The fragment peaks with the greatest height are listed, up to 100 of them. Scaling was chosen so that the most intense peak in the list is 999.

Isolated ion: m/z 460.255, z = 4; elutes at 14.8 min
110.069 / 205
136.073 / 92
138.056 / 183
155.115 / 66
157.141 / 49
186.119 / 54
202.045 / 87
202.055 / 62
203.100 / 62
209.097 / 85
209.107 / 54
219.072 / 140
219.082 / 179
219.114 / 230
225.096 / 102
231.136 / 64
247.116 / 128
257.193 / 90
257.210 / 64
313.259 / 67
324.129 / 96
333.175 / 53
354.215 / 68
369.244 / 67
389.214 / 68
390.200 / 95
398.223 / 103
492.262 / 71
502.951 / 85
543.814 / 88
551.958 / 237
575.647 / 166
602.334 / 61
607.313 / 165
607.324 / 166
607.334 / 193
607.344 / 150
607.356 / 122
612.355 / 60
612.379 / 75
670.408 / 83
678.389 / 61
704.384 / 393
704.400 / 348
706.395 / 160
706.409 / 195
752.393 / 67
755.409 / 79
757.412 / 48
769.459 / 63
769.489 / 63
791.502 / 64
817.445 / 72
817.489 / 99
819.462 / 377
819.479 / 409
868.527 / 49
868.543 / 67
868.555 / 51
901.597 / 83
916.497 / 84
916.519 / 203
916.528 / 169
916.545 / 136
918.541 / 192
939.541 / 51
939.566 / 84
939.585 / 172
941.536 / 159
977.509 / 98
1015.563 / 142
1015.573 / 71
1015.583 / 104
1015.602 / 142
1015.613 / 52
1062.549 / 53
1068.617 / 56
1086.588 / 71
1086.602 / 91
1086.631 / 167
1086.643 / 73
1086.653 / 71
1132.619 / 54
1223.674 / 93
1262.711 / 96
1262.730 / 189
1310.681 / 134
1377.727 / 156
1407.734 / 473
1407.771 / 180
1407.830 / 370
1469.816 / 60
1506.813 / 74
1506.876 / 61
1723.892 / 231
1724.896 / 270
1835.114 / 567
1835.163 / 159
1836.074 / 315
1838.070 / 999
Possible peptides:
* LAM(+15.99)VPSHAVVARTVGGKE [firm, 99%]
PTMs: oxidation on M3
Formula: C79H136N24O24S
Calculated mass: 1836.9880 Da
Explained intensity: 19%
Cleavages seen: 11 of 17
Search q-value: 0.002
Protein: Serotransferrin (TF, Q29443)
Taxon: Bos taurus
Neutral mass: 1836.991 Da
Explained peaks:
m/z 110.07: H immonium
m/z 333.18: y3
m/z 390.20: y4
m/z 502.95: y15+++
m/z 543.81: y11++
m/z 551.96: y16+++
m/z 575.65: y17+++
m/z 612.36: y12++
m/z 704.38: y14++
m/z 817.45: y8
m/z 916.52: y9
m/z 1015.58: y10
m/z 1068.62: y11-H2O
m/z 1086.63: y11
m/z 1223.67: y12
m/z 1407.77: y14
m/z 1506.81: y15
m/z 1724.90: y17

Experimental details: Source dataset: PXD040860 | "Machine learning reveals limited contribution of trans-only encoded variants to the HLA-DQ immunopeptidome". The biological source of the sample is Homo sapiens. Conditions of this sample: run type: fraction series; strain: IHW09043; material: HLA-homozygous B lymphoblastoid cells; medium: RPMI with 15% fetal bovine serum and sodium pyruvate; extract: HLA-DQ-bound peptides (SPVL3 antibody affinity eluate); fraction: RP-HPLC fraction 18. The experiment did not involve protease digestion of the sample. These spectra were measured on TripleTOF 5600.